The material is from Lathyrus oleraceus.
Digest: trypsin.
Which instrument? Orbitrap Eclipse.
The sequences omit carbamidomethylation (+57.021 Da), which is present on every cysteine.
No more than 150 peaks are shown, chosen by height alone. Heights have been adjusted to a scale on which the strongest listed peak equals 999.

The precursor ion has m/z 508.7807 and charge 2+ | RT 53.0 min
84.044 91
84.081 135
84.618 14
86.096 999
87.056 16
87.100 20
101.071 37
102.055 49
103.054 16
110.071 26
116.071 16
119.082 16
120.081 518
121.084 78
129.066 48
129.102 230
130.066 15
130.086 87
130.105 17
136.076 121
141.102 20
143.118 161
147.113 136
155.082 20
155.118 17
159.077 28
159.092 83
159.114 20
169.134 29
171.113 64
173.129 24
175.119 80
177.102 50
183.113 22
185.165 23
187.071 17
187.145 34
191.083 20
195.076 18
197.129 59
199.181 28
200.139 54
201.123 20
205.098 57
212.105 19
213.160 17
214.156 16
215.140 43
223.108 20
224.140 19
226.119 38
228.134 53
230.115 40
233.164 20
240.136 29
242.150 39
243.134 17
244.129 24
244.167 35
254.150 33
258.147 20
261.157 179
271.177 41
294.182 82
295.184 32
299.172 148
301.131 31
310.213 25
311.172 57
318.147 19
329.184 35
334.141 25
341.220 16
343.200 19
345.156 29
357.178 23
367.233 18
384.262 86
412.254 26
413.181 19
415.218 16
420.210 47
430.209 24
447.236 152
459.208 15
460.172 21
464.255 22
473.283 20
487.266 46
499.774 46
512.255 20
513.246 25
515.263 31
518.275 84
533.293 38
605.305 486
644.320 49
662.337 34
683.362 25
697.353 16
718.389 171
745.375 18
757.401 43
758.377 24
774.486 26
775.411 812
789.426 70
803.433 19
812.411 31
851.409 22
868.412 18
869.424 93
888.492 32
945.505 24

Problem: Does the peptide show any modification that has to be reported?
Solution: No, none.

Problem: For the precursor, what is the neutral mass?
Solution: It comes to 1015.547 Da, via (m/z − 1.00728) × 2.

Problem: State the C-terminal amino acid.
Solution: Lysine [K].

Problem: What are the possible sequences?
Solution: AGIGISAWNK
Match confidence: 0.99

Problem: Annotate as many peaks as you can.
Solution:
  84.081 imm. K-NH3
  86.096 imm. L/I
  87.056 imm. N
  87.100 imm. L/I isotope
  101.071 a2
  129.066 b2
  129.102 y1-H2O
  130.086 y1-NH3
  130.105 y1-H2O isotope
  143.118 internal-GI-CO
  147.113 y1
  159.077 internal-SA
  159.092 imm. W
  171.113 internal-GI
  173.129 internal-IS-CO
  183.113 internal-IS-H2O
  201.123 internal-IS
  214.156 a3
  224.140 b3-H2O
  228.134 internal-GIG
  240.136 internal-GIS-H2O
  242.150 b3
  244.129 y2-NH3
  258.147 internal-GIS
  261.157 y2
  271.177 a4
  299.172 b4
  301.131 internal-WN
  329.184 internal-GISA
  341.220 internal-GIGI
  345.156 internal-SAW
  384.262 a5
  412.254 b5
  430.209 y3-NH3
  447.236 y3
  464.255 y9-H2O++
  499.774 precursor-H2O++
  518.275 y4
  605.305 y5
  718.389 y6
  757.401 y7-H2O
  775.411 y7
  888.492 y8
Another precursor seems to contribute: TQITEAAM(ox)ELGSEK, 3+, precursor 508.58. Ions: b2 230.115, b3 343.200, y4 420.210, y5 533.293, y6 662.337